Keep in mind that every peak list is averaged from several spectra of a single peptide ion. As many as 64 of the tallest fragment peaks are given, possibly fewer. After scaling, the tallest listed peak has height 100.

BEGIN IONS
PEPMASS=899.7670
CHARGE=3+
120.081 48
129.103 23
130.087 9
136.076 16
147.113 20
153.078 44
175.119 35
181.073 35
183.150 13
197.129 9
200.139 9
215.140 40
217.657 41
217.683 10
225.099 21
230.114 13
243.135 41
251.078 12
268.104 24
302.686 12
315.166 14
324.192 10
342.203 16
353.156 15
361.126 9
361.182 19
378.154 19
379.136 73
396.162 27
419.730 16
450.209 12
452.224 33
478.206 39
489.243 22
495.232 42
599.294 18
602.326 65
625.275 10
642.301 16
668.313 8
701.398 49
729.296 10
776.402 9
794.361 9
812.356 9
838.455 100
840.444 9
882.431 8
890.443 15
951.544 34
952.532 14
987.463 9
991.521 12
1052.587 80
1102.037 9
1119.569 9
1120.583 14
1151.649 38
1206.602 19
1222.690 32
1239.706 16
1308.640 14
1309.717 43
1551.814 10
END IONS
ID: HSQVFSTAE(co2)DNQSAVTIHVLQGER
Probability: 99%
Next best: n/a
Modified residues: carboxylation on E9 | Elemental formula: C113H177N35O42 | Calculated mass: 2696.2790 Da | Matched intensity: 51% | Bonds covered: 16 of 23 | Species: Escherichia coli | Order not fixed by the main ion series: H1-S2, S6-D10, N11-Q12, G22-E23
Explained peaks: 120.08 = Imm-F, 175.12 = y1, 197.13 = internal TI-H2O, 215.14 = internal TI, 225.10 = b2, 315.17 = internal SQV, 353.16 = b3, 361.18 = y3, 419.73 = y7 2+, 452.22 = b4, 489.24 = y4, 599.29 = b5, 602.33 = y5, 668.31 = b6-H2O, 701.40 = y6, 729.30 = b13-H2O 2+, 838.46 = y7, 951.54 = y8, 952.53 = y8 M+1, 1052.59 = y9, 1151.65 = y10, 1222.69 = y11, 1309.72 = y12, 1551.81 = y14

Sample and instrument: The sample derives from Escherichia coli. Acquired with HCD fragmentation.